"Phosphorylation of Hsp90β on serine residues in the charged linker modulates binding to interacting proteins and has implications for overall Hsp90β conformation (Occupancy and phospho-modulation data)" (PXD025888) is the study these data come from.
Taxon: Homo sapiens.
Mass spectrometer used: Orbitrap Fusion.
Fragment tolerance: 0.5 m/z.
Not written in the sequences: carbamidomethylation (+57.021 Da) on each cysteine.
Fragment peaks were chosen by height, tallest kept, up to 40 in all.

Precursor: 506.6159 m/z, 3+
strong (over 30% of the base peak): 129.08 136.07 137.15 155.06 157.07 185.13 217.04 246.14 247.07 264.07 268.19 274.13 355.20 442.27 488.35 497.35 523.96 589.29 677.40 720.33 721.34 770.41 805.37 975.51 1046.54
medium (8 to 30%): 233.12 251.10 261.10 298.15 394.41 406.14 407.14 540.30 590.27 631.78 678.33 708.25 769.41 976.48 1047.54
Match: VGVSEAGLQHEILR(+10.01)
Conf.: confident, 99%
Chemical formula: C59[13C]6H110N16[15N]4O21
Theoretical neutral mass: 1516.8237 Da
Explained intensity: 32%
Organism: Homo sapiens
Residues whose order the peaks leave open: V1-G2, S4-E5, G7-L8, E11-I12
Annotation:
y1	185.13
y2	298.15
y4	540.30
y5	677.40
y6	805.37
y8	975.51
y8++	488.35
y9	1046.54
y9++	523.96
y11++	631.78
b2	157.07
a2	129.08
y5 isotope	678.33
y8 isotope	976.48
y9 isotope	1047.54